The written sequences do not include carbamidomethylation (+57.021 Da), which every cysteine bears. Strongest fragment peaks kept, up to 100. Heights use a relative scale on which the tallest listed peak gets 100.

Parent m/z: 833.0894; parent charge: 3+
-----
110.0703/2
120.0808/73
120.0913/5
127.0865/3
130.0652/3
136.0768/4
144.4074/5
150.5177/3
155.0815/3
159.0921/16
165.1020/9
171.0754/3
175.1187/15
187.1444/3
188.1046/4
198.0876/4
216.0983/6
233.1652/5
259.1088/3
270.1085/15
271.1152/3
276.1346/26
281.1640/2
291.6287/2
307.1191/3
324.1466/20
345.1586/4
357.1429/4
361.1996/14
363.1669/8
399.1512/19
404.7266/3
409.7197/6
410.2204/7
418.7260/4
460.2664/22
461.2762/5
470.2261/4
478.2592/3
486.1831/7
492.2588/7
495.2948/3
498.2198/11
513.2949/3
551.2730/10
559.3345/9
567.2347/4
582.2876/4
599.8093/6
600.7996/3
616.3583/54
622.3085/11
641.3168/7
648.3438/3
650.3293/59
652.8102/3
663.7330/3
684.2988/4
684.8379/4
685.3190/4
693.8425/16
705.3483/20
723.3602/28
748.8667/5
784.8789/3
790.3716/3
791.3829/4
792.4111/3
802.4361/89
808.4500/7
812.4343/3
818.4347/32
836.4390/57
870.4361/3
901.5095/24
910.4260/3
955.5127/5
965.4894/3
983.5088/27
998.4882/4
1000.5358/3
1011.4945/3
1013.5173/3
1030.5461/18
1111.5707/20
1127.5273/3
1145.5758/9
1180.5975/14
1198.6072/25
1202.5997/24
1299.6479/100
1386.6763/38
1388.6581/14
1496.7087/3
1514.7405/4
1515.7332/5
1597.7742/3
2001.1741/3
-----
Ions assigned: 175.1187 = y(1) +R | 361.1996 = y(2) +W | 460.2664 = y(3) +V | 559.3345 = y(4) +V | 616.3583 = y(5) +G | 802.4361 = y(6) +W | 901.5095 = y(7) +V | 1030.5461 = y(8) +E | 1145.5758 = y(9) +D | 1202.5997 = y(10) +G | 1299.6479 = y(11) +P | 650.3293 = y(11)++ | 1386.6763 = y(12) +S | 693.8425 = y(12)++ | 1514.7405 = y(13) +Q | 324.1466 = b(2) +WH | 551.2730 = b(5) +GGI | 622.3085 = b(6) +A | 723.3602 = b(7) +T | 836.4390 = b(8) +I | 418.7260 = b(8)++ | 983.5088 = b(9) +F | 492.2588 = b(9)++ | 1111.5707 = b(10) +Q | 1198.6072 = b(11) +S | 599.8093 = b(11)++ | 1013.5173 = y(8)-NH3 | 641.3168 = y(11)-H2O++ | 684.8379 = y(12)-H2O++ | 1496.7087 = y(13)-H2O | 748.8667 = y(13)-H2O++ | 705.3483 = b(7)-H2O | 818.4347 = b(8)-H2O | 409.7197 = b(8)-H2O++ | 965.4894 = b(9)-H2O | 1180.5975 = b(11)-H2O | 790.3716 = b(15)-NH3++ | 808.4500 = a(8) | 955.5127 = a(9) | 127.0865 = int(PG-CO) | 155.0815 = int(PG) | 188.1046 = int(QS-CO) | 198.0876 = int(QS-H2O) | 216.0983 = int(QS) | 270.1085 = int(PGD) | 276.1346 = int(FQ) | 345.1586 = int(FQS-H2O) | 357.1429 = int(SPGD) | 363.1669 = int(FQS) | 399.1512 = int(PGDE) | 498.2198 = int(PGDEV) | 684.2988 = int(PGDEVW) | 110.0703 = immonium H | 120.0808 = immonium F | 159.0921 = immonium W | 1515.7332 = y(13) iso1
Best match: WHGGIATIFQSPGDEVWGVVWR, probability 0.99
Modifications: none
Calculated mass: 2496.2339 Da
Explained intensity: 86%
Bond coverage: 18 of 21
Order not shown by the fragments: W1-H2, G3-I5

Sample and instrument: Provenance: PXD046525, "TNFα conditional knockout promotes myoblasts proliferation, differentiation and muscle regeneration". The sample was sourced from Mus musculus. Recorded for this sample: material: primary myoblasts; genotype: floxed control (Tnf flox); time: 2 days differentiation; extract: cytoplasmic protein fraction. Proteins were subjected to digestion with trypsin. Fragmentation: HCD; instrument: Orbitrap Exploris 480.